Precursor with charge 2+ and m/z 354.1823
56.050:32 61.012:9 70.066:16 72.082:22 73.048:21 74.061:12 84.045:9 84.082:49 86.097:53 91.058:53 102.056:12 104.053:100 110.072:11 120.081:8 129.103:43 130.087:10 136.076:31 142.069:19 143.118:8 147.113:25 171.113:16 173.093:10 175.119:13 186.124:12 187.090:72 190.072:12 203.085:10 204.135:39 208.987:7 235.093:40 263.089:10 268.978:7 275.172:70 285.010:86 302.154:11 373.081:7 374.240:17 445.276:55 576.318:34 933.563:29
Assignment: MMAVAGK [secure]
Monoisotopic mass: 706.3506 Da
Precursor error: -0.8 ppm
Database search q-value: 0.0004
Taxon: Sordaria macrospora
Specificity: one end was not made by the enzyme
Annotation: 72.082 V immonium, 84.082 K-NH3 immonium, 104.053 M immonium, 129.103 y1-H2O, 130.087 y1-NH3, 147.113 y1, 186.124 y2-H2O, 204.135 y2, 235.093 a2, 263.089 b2, 275.172 y3, 302.154 internal-MAV, 374.240 y4, 445.276 y5, 576.318 y6

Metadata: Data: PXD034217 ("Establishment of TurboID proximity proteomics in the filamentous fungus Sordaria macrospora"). The biological material was derived from Sordaria macrospora. Recorded for this sample: material: mycelium; medium: Sordaria Westergaard's medium with 50 nM biotin and 40 mg/L arginine; time: 4 days growth; treatment: biotin boost 10 µM, 30 min; extract: biotin affinity purification (Strep-Tactin). The proteins had been digested by trypsin. The peptides were measured on Q Exactive HF. Fragment m/z values are singly charged equivalents where a charge could be assigned, and as recorded otherwise.